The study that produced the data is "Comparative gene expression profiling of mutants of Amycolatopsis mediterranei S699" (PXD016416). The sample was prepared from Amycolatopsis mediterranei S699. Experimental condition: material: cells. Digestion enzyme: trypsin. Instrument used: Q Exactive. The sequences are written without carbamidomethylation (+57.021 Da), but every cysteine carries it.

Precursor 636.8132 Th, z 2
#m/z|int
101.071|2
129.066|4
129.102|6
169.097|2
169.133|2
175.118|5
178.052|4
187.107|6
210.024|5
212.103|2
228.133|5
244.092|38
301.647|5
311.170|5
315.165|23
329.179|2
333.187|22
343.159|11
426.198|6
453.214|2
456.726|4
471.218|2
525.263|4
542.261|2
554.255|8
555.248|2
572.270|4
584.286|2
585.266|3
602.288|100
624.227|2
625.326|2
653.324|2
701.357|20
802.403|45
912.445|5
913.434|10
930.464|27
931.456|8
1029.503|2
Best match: AGDVQTVPGDGTR
Confidence in the match: 0.99
Mods: none | Formula: C51H85N17O21 | Theoretical neutral mass: 1271.6106 Da | Intensity explained: 86% | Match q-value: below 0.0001 | Protein: Probable cytosol aminopeptidase (RAM_05400, A0A9R0NRZ9) | Protein's organism: Amycolatopsis mediterranei | Neutral mass: 1271.612 Da | Stretches of unproven order: A1-G2, P8-D10, G11-T12
Interpreted peaks:
602.288 → y6
802.403 → y8
244.092 → b3
930.464 → y9
315.165 → a4
333.187 → y3
701.357 → y7
343.159 → b4
913.434 → y9-NH3
554.255 → b6-H2O
175.118 → y1
301.647 → y6++
912.445 → y9-H2O
228.133 → int VQ
311.170 → int VQT-H2O
456.726 → y9-H2O++
129.066 → b2
572.270 → b6
585.266 → y6-NH3
471.218 → b5
653.324 → b7-H2O
329.179 → int VQT
101.071 → a2
453.214 → b5-H2O